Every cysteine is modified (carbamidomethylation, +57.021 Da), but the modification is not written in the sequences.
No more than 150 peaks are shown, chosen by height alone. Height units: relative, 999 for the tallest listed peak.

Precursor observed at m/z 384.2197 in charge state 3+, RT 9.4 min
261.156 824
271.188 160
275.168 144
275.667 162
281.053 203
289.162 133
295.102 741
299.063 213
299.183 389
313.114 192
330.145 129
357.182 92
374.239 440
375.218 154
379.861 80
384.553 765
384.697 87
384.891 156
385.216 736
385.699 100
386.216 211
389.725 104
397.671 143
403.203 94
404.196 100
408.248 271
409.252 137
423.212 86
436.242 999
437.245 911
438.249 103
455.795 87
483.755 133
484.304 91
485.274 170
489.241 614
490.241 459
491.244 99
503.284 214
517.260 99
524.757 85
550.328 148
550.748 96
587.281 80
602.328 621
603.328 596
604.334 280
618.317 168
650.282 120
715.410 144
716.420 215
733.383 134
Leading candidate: RAAHLLDQAR
Reliability: 90%
Error: +0.5 ppm; Share of listed intensity explained: 25%; Bond coverage: 4 of 9; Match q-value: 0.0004; Protein match: ABC transporter, ATP-binding protein (MXAN_3986, Q1D5A7); Protein positions: 222-231; Organism: Myxococcus xanthus; Measured neutral mass: 1149.637 Da; Stretches of unproven order: R1-A3, D7-R10
Marked peaks:
436.24	b4
602.33	y5
489.24	y4
299.18	b3
408.25	a4
271.19	a3
275.17	b5 2+
715.41	y6
409.25	a4 iso1

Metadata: Species sampled: Myxococcus xanthus DK 1622. Conditions of this sample: strain: DK1622 background; material: cells. For digestion, trypsin was used. Acquisition details: instrument Orbitrap Exploris 480, fragmentation HCD.